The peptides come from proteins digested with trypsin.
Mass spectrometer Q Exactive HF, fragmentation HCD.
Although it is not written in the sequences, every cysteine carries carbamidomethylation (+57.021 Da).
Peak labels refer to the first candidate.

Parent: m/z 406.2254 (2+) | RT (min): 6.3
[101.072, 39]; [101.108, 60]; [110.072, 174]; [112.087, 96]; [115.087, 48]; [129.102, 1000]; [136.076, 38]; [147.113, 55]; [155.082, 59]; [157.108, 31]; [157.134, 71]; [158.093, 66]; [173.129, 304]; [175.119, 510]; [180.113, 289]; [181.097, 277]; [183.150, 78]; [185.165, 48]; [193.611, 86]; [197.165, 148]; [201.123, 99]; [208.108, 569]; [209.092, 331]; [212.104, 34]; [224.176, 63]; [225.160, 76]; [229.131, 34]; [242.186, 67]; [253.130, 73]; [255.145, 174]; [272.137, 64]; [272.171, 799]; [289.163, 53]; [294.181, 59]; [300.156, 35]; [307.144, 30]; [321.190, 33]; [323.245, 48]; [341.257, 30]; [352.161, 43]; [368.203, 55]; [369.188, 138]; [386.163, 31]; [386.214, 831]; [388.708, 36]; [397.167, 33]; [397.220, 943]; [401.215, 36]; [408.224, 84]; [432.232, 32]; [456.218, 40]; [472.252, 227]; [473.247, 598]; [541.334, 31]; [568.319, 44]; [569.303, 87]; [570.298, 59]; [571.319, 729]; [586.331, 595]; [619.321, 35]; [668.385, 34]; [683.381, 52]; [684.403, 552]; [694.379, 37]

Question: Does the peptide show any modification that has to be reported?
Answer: No reportable modification.

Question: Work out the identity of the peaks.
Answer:
y1+ 175.119
y2+ 289.163
y3+ 386.214
y4+ 473.247
y5+ 586.331
y6+ 683.381
y1-H2O+ 157.108
y1-NH3+ 158.093
y2-NH3+ 272.137
y3-H2O+ 368.203
y3-NH3+ 369.188
y4-NH3+ 456.218
y5-H2O+ 568.319
y5-NH3+ 569.303
b2-H2O+ 208.108
b2-NH3+ 209.092
b3-H2O+ 321.190
b4-H2O+ 408.224
b6-H2O+ 619.321
a1+ 101.072
parent-H2O++ 397.220
int. LS-CO 173.129
int. LS 201.123
int. PN 212.104
Imm-R-NH3 112.087

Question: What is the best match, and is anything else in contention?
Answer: QPLSPNR, high, 99%
Likely co-fragmented peptide: KLVAEPR [z=2] - b2+ 242.186, y2+ 272.171, b3+ 341.257, y3+ 401.215, y4+ 472.252, b5+ 541.334, y5+ 571.319, y6+ 684.403